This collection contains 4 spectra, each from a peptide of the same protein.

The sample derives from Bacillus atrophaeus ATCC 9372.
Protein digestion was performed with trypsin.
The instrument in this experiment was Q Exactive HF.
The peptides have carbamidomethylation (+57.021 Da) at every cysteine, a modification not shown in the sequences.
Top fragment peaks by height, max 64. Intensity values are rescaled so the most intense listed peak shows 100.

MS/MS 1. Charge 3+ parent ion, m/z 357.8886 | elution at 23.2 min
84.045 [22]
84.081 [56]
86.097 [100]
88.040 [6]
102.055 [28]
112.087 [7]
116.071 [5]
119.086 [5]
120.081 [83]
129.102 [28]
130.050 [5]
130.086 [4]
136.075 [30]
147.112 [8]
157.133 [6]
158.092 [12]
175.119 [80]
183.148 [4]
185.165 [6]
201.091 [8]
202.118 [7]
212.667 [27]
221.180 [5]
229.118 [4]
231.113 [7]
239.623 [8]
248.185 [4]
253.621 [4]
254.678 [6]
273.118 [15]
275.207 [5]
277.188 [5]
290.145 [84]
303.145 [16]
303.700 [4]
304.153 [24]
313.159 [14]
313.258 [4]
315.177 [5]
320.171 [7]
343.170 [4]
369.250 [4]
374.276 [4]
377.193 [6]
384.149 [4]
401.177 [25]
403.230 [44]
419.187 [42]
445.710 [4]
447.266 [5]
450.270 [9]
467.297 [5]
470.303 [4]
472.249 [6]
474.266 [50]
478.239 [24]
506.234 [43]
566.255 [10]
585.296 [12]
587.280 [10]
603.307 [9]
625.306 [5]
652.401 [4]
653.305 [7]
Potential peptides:
1. KKVLEAIDR: high, 99%
Peak labels: y1 at 175.119 | y2 at 290.145 | y3 at 403.230 | y3++ at 202.118 | y4 at 474.266 | y5 at 603.307 | b2++ at 129.102 | y1-NH3 at 158.092 | y2-NH3 at 273.118 | y5-H2O at 585.296 | b6-NH3 at 652.401 | internal ID at 229.118 | E-H2O immonium at 84.045 | K-NH3 immonium at 84.081 | L/I immonium at 86.097 | D immonium at 88.040 | E immonium at 102.055 | R-NH3 immonium at 112.087
Likely co-fragmented peptide: YRGEFEDR (3+, m/z 357.83): b2 at 320.171 | b3 at 377.193 | y3 at 419.187 | b4 at 506.234 | y4 at 566.255 | b5 at 653.305

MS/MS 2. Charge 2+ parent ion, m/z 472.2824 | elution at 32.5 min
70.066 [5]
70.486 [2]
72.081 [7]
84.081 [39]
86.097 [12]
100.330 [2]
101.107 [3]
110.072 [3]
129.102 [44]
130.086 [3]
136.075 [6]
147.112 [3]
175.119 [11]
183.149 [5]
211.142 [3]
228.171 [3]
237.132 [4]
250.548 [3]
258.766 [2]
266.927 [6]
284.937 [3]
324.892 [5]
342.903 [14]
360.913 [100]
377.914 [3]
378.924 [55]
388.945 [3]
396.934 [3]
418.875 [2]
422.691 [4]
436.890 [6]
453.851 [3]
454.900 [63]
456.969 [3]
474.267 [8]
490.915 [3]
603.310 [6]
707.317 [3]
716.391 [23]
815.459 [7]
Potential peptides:
1. KVLEAIDR: high, 99%
Peak labels: y1 at 175.119 | y4 at 474.267 | y5 at 603.310 | y6 at 716.391 | y7 at 815.459 | b2 at 228.171 | b2-NH3 at 211.142 | a1 at 101.107 | V immonium at 72.081 | K-NH3 immonium at 84.081 | L/I immonium at 86.097

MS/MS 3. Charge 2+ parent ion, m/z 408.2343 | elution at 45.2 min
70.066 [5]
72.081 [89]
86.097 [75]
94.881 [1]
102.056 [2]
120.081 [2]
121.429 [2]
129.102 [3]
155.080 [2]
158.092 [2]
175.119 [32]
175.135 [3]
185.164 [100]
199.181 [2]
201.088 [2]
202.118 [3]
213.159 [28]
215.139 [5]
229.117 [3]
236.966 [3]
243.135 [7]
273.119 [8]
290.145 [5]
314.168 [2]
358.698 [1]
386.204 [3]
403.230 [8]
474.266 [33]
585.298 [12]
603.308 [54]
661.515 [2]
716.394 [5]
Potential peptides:
1. VLEAIDR: high, 99%
Peak labels: y1 at 175.119 | y2 at 290.145 | y3 at 403.230 | y4 at 474.266 | y5 at 603.308 | y6 at 716.394 | y6++ at 358.698 | b2 at 213.159 | y1-NH3 at 158.092 | y2-NH3 at 273.119 | y3-NH3 at 386.204 | y5-H2O at 585.298 | a2 at 185.164 | internal EA at 201.088 | internal LE-CO at 215.139 | internal ID at 229.117 | internal LE at 243.135 | internal LEA at 314.168 | V immonium at 72.081 | L/I immonium at 86.097 | E immonium at 102.056

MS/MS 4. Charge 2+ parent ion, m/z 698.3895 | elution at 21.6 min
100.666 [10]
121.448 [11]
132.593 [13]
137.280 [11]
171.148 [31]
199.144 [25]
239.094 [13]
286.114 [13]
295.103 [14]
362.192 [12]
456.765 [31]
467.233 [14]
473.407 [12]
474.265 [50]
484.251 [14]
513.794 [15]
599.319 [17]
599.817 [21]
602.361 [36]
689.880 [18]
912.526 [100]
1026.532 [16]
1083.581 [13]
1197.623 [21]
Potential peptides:
1. VVNGNPNVKPTTR: high, 99%
Peak labels: y4 at 474.265 | y5 at 602.361 | y8 at 912.526 | y8++ at 456.765 | y9++ at 513.794 | y10 at 1083.581 | y11 at 1197.623 | y11++ at 599.319 | b2 at 199.144 | b5 at 484.251 | a2 at 171.148 | prec-NH3++ at 689.880 | internal NGN at 286.114 | y11++ M+1 at 599.817

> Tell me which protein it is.
Catabolite control protein A (BATR1942_12680, A0ABM5M003).

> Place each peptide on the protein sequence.
VVNGNPNVKPTTR (23-35), KKVLEAIDR (36-44), KVLEAIDR (37-44), VLEAIDR (38-44).

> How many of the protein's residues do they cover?
The sequence coverage is 22 of 334 residues, equal to 7%.